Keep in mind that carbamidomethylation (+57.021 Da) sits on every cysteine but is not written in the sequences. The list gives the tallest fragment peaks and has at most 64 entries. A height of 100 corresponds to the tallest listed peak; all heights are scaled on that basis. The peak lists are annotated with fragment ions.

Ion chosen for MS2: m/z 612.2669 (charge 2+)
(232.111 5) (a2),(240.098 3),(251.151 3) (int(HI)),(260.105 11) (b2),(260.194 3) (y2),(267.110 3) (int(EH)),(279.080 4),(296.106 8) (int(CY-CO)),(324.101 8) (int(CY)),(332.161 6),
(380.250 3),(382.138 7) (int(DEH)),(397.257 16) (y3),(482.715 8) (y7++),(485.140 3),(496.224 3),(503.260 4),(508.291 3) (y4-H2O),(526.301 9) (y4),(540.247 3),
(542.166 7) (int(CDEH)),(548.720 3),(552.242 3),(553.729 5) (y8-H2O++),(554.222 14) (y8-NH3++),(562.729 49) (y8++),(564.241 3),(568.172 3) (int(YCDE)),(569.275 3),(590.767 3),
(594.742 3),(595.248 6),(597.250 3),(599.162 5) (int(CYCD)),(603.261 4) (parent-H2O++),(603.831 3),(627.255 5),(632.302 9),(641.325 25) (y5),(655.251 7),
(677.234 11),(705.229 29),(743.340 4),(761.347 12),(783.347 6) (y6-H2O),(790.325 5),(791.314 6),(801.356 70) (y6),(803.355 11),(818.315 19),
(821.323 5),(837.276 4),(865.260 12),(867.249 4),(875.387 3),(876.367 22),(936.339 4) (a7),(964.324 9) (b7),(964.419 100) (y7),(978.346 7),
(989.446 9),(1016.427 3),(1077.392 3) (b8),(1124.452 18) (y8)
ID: VCYCDEHIK
Confidence in the match: 0.99
Mods: only the fixed ones
Monoisotopic mass: 1222.5111 Da
Matched intensity: 62%

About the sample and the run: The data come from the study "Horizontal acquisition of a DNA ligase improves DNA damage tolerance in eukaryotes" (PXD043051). This sample is of Adineta vaga origin. The sample: material: whole animal soluble protein extract. Peptides were produced with trypsin as the protease. Recorded on timsTOF Pro.